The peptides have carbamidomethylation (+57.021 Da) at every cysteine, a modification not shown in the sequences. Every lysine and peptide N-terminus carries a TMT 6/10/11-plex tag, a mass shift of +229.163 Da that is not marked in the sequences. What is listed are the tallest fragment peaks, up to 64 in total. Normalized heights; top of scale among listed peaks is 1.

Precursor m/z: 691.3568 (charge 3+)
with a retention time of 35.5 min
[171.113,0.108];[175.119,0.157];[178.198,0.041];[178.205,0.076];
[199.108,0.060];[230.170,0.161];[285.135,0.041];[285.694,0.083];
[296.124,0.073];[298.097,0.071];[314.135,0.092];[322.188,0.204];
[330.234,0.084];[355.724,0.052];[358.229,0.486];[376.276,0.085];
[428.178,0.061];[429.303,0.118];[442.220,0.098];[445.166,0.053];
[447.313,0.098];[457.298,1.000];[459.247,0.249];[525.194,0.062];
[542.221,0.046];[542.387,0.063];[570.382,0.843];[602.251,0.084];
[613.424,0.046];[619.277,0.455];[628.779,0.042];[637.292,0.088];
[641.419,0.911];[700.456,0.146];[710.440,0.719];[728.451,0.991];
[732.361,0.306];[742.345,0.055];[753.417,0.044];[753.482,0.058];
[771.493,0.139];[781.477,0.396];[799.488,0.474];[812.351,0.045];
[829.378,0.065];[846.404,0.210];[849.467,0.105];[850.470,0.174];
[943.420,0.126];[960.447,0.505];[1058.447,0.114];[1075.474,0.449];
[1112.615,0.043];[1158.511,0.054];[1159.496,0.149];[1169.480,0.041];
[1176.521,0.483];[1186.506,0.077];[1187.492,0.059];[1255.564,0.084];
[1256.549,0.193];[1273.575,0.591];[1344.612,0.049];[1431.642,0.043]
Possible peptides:
1) QVLASAPTDNNLCHFR [0.99]
Formula: C86[13C]4H143N26[15N]O27S
Monoisotopic mass: 2071.0472 Da
Precursor error: +0.7 ppm
Organism: Mus musculus
Fragment assignments: {"int(PT-CO)": 171.113, "y1": 175.119, "int(PT)": 199.108, "tag ion": 230.170, "int(HF)": 285.135, "int(PTD-H2O)": 296.124, "int(CH)": 298.097, "int(PTD)": 314.135, "y2": 322.188, "a1": 330.234, "b1": 358.229, "int(PTDN)": 428.178, "a2": 429.303, "y3-NH3": 442.220, "int(CHF)": 445.166, "b2": 457.298, "y3": 459.247, "int(PTDNN)": 542.221, "a3": 542.387, "b3": 570.382, "y4-NH3": 602.251, "a4": 613.424, "y4": 619.277, "y10-NH3 2+": 628.779, "y10 2+": 637.292, "b4": 641.419, "a5": 700.456, "b5-H2O": 710.440, "b5": 728.451, "y5": 732.361, "a6": 771.493, "b6-H2O": 781.477, "b6": 799.488, "y6-NH3": 829.378, "y6": 846.404, "y7-NH3": 943.420, "y7": 960.447, "y8-NH3": 1058.447, "y8": 1075.474, "b9": 1112.615, "y9-H2O": 1158.511, "y9-NH3": 1159.496, "y9": 1176.521, "y10-H2O": 1255.564, "y10-NH3": 1256.549, "y10": 1273.575, "y11": 1344.612, "y12": 1431.642}

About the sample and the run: Taxon: Mus musculus. Sample conditions: run type: fraction series; material: liver; genotype: Hlcs floxed; time: 24 h fasted; tmt mix: eGFP-injected control and iCre-injected Hlcs liver knockout; fraction: 2. Protein cleavage by trypsin. Spectra were acquired by HCD fragmentation; the instrument was Orbitrap Fusion Lumos.